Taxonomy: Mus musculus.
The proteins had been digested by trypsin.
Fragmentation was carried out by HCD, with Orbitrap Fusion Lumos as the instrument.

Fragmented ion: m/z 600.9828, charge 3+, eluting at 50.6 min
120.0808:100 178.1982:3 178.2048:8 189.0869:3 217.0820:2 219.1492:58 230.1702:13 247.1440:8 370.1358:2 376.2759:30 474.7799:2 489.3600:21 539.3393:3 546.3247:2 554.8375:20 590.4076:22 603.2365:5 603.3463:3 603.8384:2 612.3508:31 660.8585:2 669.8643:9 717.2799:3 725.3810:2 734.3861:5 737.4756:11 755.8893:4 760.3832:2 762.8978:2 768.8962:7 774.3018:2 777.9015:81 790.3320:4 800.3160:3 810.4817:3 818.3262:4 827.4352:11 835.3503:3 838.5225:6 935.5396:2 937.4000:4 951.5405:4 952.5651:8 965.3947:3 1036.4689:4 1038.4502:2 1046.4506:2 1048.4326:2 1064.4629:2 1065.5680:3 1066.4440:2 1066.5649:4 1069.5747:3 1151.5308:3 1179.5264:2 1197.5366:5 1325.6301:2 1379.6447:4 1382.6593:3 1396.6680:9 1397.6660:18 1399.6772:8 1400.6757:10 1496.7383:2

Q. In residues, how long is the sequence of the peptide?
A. Length: 13 residues.

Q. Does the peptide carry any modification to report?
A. Yes, report a TMT 6/10/11-plex tag on K13.

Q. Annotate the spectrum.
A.
y(1) +K[TMT6plex] 376.2759
y(2) +L 489.3600
y(3) +T 590.4076
y(4) +F 737.4756
y(5) +T 838.5225
y(6) +N 952.5651
y(7)++ +R 554.8375
y(8)++ +D 612.3508
y(9)++ +D 669.8643
y(10)++ +E 734.3861
y(11)++ +S 777.9015
y(12)++ +V 827.4352
b(2) +FV 247.1440
b(9) 1064.4629
y(6)-NH3 935.5396
y(7)-NH3++ 546.3247
y(8)-H2O++ 603.3463
y(8)-NH3++ 603.8384
y(9)-H2O++ 660.8585
y(10)-H2O++ 725.3810
y(11)-H2O++ 768.8962
b(9)-H2O 1046.4506
a(2) 219.1492
a(9) 1036.4689
int. SE-CO 189.0869
int. SE 217.0820
immonium F 120.0808
cleaved tag 230.1702

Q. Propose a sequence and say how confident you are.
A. FVSEDDRNTFTLK[TMT6plex], 99%